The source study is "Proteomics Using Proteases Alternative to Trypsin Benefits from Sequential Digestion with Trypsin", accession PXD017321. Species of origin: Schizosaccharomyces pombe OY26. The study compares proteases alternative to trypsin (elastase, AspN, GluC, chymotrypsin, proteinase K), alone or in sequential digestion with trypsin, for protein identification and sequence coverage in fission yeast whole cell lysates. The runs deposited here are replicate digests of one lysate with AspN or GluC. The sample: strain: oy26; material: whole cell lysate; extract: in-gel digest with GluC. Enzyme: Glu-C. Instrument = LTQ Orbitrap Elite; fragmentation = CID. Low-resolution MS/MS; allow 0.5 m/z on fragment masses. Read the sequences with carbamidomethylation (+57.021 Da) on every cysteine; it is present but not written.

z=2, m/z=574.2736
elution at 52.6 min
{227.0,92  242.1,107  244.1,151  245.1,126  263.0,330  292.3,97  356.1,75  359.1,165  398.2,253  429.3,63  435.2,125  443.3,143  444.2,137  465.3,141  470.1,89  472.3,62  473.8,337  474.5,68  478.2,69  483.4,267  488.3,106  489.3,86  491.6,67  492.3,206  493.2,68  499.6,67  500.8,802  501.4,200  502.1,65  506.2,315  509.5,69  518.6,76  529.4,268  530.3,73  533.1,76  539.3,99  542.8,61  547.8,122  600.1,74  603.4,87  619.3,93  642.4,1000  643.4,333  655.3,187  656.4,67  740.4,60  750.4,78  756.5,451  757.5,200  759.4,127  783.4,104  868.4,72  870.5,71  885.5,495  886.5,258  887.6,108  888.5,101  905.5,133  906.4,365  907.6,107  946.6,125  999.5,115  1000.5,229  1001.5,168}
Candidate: LQRMLNEDE
Assignment confidence: secure
Chemical formula: C46H78N14O18S | Theoretical neutral mass: 1146.5339 Da | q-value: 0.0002 | Protein match: ADP-ribosylation factor 1 (arf1, P36579) | Position in protein: 107-115 | Protein's organism: Schizosaccharomyces pombe | Neutral mass: 1146.533 Da | Residues the ladder does not order: L1-Q2
Assignments:
242.1 b2
263.0 y2
398.2 b3
443.3 b7 2+
500.8 b8 2+
506.2 y4
529.4 b4
530.3 b4 isotope
619.3 y5
642.4 b5
643.4 b5 isotope
750.4 y6
756.5 b6
757.5 b6 isotope
868.4 b7-NH3
885.5 b7
886.5 b7 isotope
906.4 y7
1000.5 b8
1001.5 b8 isotope